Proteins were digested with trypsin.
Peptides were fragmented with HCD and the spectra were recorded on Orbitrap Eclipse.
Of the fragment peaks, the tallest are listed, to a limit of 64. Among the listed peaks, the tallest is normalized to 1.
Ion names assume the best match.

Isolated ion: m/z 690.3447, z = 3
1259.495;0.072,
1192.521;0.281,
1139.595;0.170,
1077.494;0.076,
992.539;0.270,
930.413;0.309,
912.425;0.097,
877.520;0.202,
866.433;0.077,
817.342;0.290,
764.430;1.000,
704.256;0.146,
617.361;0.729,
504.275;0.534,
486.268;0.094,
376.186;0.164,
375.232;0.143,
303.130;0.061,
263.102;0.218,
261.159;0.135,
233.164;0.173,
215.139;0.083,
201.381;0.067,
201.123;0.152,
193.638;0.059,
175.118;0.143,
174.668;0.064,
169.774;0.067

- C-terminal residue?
  Arginine, i.e. R.

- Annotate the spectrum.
  175.118  y1
201.123  internal TV
233.164  internal LF-CO
261.159  internal LF
263.102  internal FD
375.232  y3
376.186  internal LFD
486.268  y4-H2O
504.275  y4
617.361  y5
704.256  b7
764.430  y6
817.342  b8
877.520  y7
912.425  b9-H2O
930.413  b9
992.539  y8
1077.494  b10
1139.595  y9
1192.521  b11

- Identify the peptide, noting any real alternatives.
  AGPSDM(ox)ELLFDIFLETVR
Reliability: firm, 99%
Competing matches: none found

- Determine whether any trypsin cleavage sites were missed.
  There are none.

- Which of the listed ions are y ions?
  y1, y3, y4, y5, y6, y7, y8 and y9.

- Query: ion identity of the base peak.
  The peak at m/z 764.430 is the ion y6, which here means the last 6 residues (FLETVR), charge 1+.

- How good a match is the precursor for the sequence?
  Calculated m/z 690.3468 implies an error of -3.1 ppm.